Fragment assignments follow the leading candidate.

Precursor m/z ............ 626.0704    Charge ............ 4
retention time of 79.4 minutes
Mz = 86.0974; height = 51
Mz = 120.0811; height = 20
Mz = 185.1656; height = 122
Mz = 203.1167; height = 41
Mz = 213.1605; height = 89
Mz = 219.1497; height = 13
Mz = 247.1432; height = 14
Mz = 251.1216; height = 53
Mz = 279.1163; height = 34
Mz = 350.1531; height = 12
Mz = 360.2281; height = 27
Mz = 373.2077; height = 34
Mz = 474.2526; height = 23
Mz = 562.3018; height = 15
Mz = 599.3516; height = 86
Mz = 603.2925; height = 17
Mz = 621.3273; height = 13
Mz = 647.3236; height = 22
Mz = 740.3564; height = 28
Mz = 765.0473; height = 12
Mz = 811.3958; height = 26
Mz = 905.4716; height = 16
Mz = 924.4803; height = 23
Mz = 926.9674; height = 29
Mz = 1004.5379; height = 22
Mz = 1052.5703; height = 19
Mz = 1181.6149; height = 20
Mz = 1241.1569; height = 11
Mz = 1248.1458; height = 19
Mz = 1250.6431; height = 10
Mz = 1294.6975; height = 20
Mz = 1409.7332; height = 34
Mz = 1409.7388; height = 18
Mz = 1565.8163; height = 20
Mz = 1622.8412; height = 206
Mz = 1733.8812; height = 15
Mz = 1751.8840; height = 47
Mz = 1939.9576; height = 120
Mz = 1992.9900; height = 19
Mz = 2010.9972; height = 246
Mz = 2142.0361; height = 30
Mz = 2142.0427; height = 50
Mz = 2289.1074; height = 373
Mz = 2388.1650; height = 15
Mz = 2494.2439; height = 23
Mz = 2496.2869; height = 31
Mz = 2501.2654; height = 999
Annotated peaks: y3 +PEK 373.2077; y4 +T 474.2526; y5 +E 603.2925; y6 +H 740.3564; y7 +A 811.3958; y8 +I 924.4803; y9 +K 1052.5703; y10 +E 1181.6149; y11 +I 1294.6975; y12 +D 1409.7332; y14 +GV 1565.8163; y15 +G 1622.8412; y16 +E 1751.8840; y17 2+ +T 926.9674; y18 +S 1939.9576; y18 3+ 647.3236; y19 +A 2010.9972; y20 +M 2142.0361; y21 +F 2289.1074; y22 +V 2388.1650; b2 +IV 213.1605; b3 +F 360.2281; b5 +MA 562.3018; y16-H2O 1733.8812; y19-H2O 1992.9900; a2 185.1656; precursor 2501.2654; int VF-CO 219.1497; int VF 247.1432; int FM-CO 251.1216; int FM 279.1163; int FMA 350.1531; L/I immonium 86.0974; F immonium 120.0811
Proposed peptides:
1. IVFMASTEGGVDIEKIAHETPEK - 99%
PTMs: none
Elemental formula: C110H177N27O37S
Monoisotopic mass: 2500.2519 Da
Intensity explained: 89%
Backbone bonds with an ion: 19 of 22
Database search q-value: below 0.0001
From protein: Succinate--CoA ligase [ADP-forming] subunit beta (sucC, A0A0D0TC75)
Location: 137-159
Taxon: Pseudomonas fluorescens
Measured neutral mass: 2500.252 Da
Residues the ladder does not order: G10-V11, P21-K23

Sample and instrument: Material from Pseudomonas fluorescens was analysed. Sample conditions: material: cells; medium: BHI broth; time: 24 h growth; extract: whole-cell lysate, tryptic digest. Proteolysis was carried out with trypsin. Note that the instrument was TripleTOF 6600.